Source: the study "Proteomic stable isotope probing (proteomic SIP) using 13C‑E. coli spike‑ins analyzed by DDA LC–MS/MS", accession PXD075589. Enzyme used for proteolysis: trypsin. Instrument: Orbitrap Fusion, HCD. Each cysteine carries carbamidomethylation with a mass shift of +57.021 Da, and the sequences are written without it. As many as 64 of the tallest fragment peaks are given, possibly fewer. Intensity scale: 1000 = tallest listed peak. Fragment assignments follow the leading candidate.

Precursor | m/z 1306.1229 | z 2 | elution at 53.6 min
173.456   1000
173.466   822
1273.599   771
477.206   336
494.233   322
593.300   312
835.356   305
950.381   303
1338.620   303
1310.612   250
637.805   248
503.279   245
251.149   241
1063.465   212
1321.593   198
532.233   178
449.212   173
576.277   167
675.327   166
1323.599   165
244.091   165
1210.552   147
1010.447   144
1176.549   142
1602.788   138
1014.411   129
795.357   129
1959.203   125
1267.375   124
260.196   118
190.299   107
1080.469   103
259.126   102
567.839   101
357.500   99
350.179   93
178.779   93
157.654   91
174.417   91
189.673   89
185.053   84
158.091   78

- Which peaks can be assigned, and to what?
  {"b2": 244.091, "int. LH": 251.149, "y2": 260.196, "b4-NH3": 477.206, "b4": 494.233, "y4": 503.279, "b5-NH3": 576.277, "b5": 593.300, "y6": 675.327, "b7": 795.357, "y7": 835.356, "y8": 950.381, "b9": 1010.447, "y9": 1063.465, "y10": 1176.549, "b11": 1210.552, "y11": 1273.599, "b12-NH3": 1321.593, "b12": 1338.620}

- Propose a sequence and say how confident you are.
  QDLHVSDSQSLQPLLDCGDNEIK, secure